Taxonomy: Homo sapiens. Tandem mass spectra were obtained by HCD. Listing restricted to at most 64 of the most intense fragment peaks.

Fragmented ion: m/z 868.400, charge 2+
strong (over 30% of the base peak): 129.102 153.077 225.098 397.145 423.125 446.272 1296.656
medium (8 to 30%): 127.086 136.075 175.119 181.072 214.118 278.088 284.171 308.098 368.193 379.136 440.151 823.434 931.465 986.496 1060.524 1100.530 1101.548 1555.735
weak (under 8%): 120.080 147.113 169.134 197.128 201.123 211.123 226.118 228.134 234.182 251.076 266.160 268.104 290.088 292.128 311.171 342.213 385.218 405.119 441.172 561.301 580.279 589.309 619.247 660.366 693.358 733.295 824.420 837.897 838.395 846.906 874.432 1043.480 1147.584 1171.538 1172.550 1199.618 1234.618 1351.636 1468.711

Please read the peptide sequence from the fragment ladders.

The neutral mass is 1734.785 Da for the 2+ precursor at m/z 868.400.

y ladder, read from the C-terminal end, beginning with water plus a proton (19.018):
y1 175.119: +156.101 = R
y? 446.272: +271.153 = an unread stretch
y? 561.301: +115.029 = D
y? 660.366: +99.065 = V
y? 823.434: +163.068 = Y
y? 986.496: +163.062 = Y
y? 1100.530: +114.034 = N
y? 1199.618: +99.088 = V
y? 1296.656: +97.038 = P
y? 1468.711: +172.055 = tentatively D + G, order unknown
y? 1555.735: +87.024 = S
MH+ exceeds the last y ion by 180.06, corresponding to H with the terminal +43.01

b ions, from the N-terminus, starting at a proton (1.007):
b1 181.072: +180.065 = H with the terminal +43.01
b2 268.104: +87.032 = S
b4 440.151: +172.047 = tentatively D + G, order unknown

That gives [Carbamyl]-HS(172.047 Da)PVNYYVD(271.153 Da)R; these steps do not settle the rest.

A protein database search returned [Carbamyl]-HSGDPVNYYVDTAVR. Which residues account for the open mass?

Gap 172.047 -> GD (172.048)
Gap 271.153 -> TAV (271.153)
Calculated mass 1734.796 Da; observed 1734.785 Da.

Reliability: 0.90
Ion assignments:
* 136.075 = imm(Y)
* 153.077 = a1
* 169.134 = internal PV-CO
* 175.119 = y1
* 181.072 = b1
* 197.128 = internal PV
* 214.118 = internal VN
* 268.104 = b2
* 311.171 = internal PVN
* 440.151 = b4
* 446.272 = y4
* 561.301 = y5
* 660.366 = y6
* 733.295 = b7-NH3
* 823.434 = y7
* 986.496 = y8
* 1100.530 = y9
* 1199.618 = y10
* 1296.656 = y11
* 1468.711 = y13
* 1555.735 = y14